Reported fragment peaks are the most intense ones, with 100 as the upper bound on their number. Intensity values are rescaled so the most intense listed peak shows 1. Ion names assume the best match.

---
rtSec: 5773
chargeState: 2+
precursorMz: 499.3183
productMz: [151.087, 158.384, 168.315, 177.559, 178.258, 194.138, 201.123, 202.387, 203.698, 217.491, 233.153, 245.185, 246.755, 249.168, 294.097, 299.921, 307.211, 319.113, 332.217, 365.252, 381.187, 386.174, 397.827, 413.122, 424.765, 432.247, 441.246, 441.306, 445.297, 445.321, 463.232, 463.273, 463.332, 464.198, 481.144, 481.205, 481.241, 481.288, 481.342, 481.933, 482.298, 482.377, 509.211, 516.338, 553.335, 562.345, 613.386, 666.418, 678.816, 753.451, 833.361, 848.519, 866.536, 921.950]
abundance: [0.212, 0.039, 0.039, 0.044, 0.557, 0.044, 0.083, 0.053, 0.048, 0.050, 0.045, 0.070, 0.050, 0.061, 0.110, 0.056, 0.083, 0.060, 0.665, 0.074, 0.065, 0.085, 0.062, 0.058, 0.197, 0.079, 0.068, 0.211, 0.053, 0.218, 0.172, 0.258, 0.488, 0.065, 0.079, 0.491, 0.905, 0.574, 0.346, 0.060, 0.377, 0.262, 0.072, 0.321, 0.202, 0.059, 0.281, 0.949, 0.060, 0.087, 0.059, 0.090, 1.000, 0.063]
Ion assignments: 245.19 (y2), 332.22 (y3), 445.30 (y4), 482.30 (b5), 516.34 (y5), 553.34 (b6), 666.42 (b7), 753.45 (b8), 848.52 (b9-H2O), 866.54 (b9)
Interpretation: LPSALALSLL, probability 98%
Elemental formula: C47H84N10O13; Calculated mass: 996.6219 Da; Precursor mass error: +0.1 ppm; Cleavages seen: 5 of 9; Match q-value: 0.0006; Source protein: Neuroplastin (NPTN, Q9Y639); Protein positions: 6-15; Neutral mass: 996.622 Da; Order not fixed by the main ion series: L1-L5

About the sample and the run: The analysed material came from Homo sapiens. Recorded for this sample: material: brain tumor tissue; clinical group: medulloblastoma; extract: HLA class I immunoprecipitation (W6/32). No protease step here; the peptides were measured undigested. Tandem mass spectra were obtained on Orbitrap Fusion Lumos by means of CID fragmentation.